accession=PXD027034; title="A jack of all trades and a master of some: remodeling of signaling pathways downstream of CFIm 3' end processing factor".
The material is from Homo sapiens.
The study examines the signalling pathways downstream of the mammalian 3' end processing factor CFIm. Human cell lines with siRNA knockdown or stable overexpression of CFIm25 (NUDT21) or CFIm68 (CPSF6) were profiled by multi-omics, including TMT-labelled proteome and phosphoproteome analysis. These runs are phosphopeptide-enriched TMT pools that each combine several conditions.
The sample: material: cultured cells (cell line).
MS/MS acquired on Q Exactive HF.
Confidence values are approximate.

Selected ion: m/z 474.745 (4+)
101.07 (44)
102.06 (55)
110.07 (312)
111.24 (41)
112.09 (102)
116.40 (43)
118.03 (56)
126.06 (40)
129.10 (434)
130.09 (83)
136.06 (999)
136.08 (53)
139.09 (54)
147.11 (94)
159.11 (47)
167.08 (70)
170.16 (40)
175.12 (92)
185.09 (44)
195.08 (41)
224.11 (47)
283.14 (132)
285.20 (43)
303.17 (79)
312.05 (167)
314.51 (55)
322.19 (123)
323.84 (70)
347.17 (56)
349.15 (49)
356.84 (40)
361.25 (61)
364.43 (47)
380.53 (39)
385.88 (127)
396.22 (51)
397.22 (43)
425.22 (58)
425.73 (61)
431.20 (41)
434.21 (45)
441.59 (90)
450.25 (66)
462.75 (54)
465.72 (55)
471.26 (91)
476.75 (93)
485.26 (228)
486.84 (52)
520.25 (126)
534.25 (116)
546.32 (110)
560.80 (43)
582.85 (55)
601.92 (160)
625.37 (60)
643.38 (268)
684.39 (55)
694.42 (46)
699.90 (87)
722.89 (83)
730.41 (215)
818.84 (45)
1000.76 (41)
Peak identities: 147.11 y1+, 361.25 y3+, 546.32 y5+, 643.38 y6+, 322.19 y6++, 730.41 y7+, 722.89 y13++, 285.20 b2+, 465.72 b7++, 534.25 b8++, 129.10 y1-H2O+, 130.09 y1-NH3+, 625.37 y6-H2O+, 303.17 b5-H3PO4++, 485.26 b8-H3PO4++, 450.25 prec-H3PO4++++, 283.14 int(PGQ), 396.22 int(PGQL), 101.07 immonium Q, 110.07 immonium H, 112.09 immonium R-NH3
Sequence: RKS[+79.9663]NHLNHVSPGQLTK
Confidence: confident, 99%
Close rivals: none close
PTMs: phosphorylation on S3
Calculated monoisotopic mass: 1894.9527 Da
Share of listed intensity explained: 43%
Source protein: Cyclin-Y-like protein 1 (CCNYL1, Q8N7R7)
Taxon: Homo sapiens